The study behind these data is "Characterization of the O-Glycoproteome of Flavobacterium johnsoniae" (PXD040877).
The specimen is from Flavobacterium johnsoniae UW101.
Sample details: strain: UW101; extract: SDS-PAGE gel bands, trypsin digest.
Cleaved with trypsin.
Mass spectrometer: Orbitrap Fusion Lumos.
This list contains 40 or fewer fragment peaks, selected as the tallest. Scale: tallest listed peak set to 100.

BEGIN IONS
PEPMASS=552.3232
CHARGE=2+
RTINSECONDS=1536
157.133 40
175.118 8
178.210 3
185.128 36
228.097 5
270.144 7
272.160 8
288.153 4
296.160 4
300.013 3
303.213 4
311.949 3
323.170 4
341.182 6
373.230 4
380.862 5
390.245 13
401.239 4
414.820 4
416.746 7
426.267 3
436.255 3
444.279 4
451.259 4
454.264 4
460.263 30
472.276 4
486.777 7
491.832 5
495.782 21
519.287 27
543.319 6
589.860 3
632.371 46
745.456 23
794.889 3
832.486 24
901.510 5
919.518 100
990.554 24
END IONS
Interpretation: LASSLLESKR (secure, 99%)
Error: -2.5 ppm
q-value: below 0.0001
Protein match: UDP-N-acetylglucosamine--N-acetylmuramyl-(pentapeptide) pyrophosphoryl-undecaprenol N-acetylglucosamine transferase (murG, A5FIY3)
Protein positions: 80-89
Fragment annotation: {"a2": 157.133, "y1": 175.118, "b2": 185.128, "internal SSL-H2O": 270.144, "b3": 272.160, "internal SSL": 288.153, "y2": 303.213, "b4-H2O": 341.182, "y6++": 373.230, "y3": 390.245, "internal SSLL": 401.239, "y7++": 416.746, "a5": 444.279, "y8-H2O++": 451.259, "b5-H2O": 454.264, "y8++": 460.263, "b5": 472.276, "y9-H2O++": 486.777, "y9++": 495.782, "y4": 519.287, "p-H2O++": 543.319, "y5": 632.371, "y6": 745.456, "y7": 832.486, "y8-H2O": 901.510, "y8": 919.518, "y9": 990.554}